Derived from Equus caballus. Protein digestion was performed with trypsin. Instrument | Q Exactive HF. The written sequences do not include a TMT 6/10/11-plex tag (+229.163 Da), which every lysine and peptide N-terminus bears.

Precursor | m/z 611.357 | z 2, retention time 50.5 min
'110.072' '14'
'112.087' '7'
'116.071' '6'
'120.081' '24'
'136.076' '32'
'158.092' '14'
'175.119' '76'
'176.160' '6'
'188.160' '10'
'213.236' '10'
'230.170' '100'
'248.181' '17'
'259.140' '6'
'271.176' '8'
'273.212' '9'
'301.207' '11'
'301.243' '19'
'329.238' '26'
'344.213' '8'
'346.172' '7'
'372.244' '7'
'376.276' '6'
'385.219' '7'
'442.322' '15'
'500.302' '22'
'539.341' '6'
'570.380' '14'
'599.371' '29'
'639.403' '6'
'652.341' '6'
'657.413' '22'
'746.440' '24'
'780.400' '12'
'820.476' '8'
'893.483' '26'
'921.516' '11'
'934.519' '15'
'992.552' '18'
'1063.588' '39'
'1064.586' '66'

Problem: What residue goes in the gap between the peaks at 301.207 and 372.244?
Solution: Here the gap is 71.037, a match for alanine (A) with its residue mass of 71.037.

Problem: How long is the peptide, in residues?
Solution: A total of 9 residues.

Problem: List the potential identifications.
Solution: AAQVFISTR
Confidence: 95%

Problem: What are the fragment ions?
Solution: 230.170 (tag ion), 175.119 (y1), 599.371 (b4), 746.440 (b5), 120.081 (imm. F), 500.302 (b3), 158.092 (y1-NH3), 301.207 (b1), 921.516 (y8), 273.212 (a1), 346.172 (y3-NH3), 112.087 (imm. R-NH3), 372.244 (b2), 259.140 (y2-NH3)
Apparently also in the isolation window: VIQSYNIR (2+), giving 442.322 (b2), 570.380 (b3), 652.341 (y5), 657.413 (b4), 780.400 (y6), 820.476 (b5), 893.483 (y7), 934.519 (b6)